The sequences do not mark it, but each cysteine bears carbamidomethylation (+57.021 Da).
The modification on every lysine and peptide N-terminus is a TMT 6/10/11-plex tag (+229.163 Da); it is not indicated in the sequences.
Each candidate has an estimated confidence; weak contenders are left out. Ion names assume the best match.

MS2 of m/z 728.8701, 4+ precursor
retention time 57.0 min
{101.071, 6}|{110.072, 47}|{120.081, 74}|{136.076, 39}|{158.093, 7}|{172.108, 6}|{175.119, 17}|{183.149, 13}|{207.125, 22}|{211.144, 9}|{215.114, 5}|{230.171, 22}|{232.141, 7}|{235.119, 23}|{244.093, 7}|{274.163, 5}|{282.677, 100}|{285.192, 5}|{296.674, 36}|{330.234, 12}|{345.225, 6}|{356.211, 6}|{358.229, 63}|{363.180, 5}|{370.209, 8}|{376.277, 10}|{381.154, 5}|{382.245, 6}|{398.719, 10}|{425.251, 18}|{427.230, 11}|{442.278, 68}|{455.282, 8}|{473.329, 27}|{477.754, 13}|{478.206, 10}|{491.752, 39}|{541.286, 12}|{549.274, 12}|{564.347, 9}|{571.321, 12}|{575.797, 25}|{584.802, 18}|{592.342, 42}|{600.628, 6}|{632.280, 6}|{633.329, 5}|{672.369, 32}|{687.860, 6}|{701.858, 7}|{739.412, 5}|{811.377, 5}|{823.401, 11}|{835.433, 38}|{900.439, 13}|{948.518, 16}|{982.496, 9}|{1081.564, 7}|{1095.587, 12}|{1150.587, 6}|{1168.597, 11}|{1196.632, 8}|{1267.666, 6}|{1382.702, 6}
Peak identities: 175.119 = y1 | 232.141 = y2 | 345.225 = y3 | 442.278 = y4 | 571.321 = y5 | 672.369 = y6 | 835.433 = y7 | 948.518 = y8 | 1095.587 = y9 | 1196.632 = y10 | 1267.666 = y11 | 1382.702 = y12 | 358.229 = b1 | 455.282 = b2 | 592.342 = b3 | 296.674 = b3^2 | 739.412 = b4 | 370.209 = b4^2 | 398.719 = b5^2 | 427.230 = b6^2 | 982.496 = b7 | 491.752 = b7^2 | 1081.564 = b8 | 541.286 = b8^2 | 1168.597 = b9 | 584.802 = b9^2 | 633.329 = b10^2 | 701.858 = b11^2 | 823.401 = b13^2 | 549.274 = b13^3 | 158.093 = y1-NH3 | 215.114 = y2-NH3 | 425.251 = y4-NH3 | 1150.587 = b9-H2O | 575.797 = b9-H2O^2 | 900.439 = b15-H2O^2 | 330.234 = a1 | 564.347 = a3 | 183.149 = internal-PL-CO | 207.125 = internal-PH-CO | 211.144 = internal-PL | 235.119 = internal-PH | 244.093 = internal-QD | 363.180 = internal-PHQ | 381.154 = internal-HQD | 478.206 = internal-PHQD | 101.071 = Q immonium | 110.072 = H immonium | 120.081 = F immonium | 136.076 = Y immonium | 230.171 = intact tag
Proposed peptide: QPHFGGEVSPHQDATFLYTEPLGR (99%)
PTMs: only the fixed ones
Elemental formula: C129[13C]4H195N34[15N]O39
Matched intensity: 82%
Cleavages seen: 23 of 23
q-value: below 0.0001
Taxon: Mus musculus

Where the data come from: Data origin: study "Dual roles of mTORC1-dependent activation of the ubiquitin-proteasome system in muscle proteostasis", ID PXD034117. Origin (species): Mus musculus. The sample: material: skeletal muscle. Proteins were cut into peptides with trypsin. The mass spectrometer used for acquisition was Q Exactive HF.